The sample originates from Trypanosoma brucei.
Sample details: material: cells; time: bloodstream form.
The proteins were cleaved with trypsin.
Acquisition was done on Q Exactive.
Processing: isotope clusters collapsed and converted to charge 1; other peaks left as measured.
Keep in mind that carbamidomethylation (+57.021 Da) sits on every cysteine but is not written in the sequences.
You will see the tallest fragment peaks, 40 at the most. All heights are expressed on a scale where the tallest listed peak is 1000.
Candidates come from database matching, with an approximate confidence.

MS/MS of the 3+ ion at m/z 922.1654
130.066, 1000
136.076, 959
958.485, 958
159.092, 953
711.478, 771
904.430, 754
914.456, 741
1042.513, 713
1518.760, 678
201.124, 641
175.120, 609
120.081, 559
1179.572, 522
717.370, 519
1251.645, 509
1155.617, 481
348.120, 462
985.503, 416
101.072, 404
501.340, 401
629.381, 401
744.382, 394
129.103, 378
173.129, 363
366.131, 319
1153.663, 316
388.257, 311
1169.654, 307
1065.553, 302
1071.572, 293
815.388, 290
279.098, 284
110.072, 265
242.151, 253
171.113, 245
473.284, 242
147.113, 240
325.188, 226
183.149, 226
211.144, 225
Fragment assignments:
Imm-Q	101.072
y1-H2O	129.103
y1	147.113
int(AVA)	242.151
y3	388.257
y4	501.340
y6	711.478
b7	815.388
b8	914.456
b9	985.503
b10	1042.513
y10	1153.663
b11	1155.617
Match: LRETEDAVAGLQQSLAENQPILLQK
Confidence: high
Calculated mass: 2763.4767 Da | Protein: Dynein heavy chain, putative (Tb10.70.1720, Q38B68) | Position in protein: 2714-2738 | Precursor neutral mass: 2763.474 Da | Residues whose order the peaks leave open: L1-A7, Q12-L15, A16-Q19, P20-I21, L23-Q24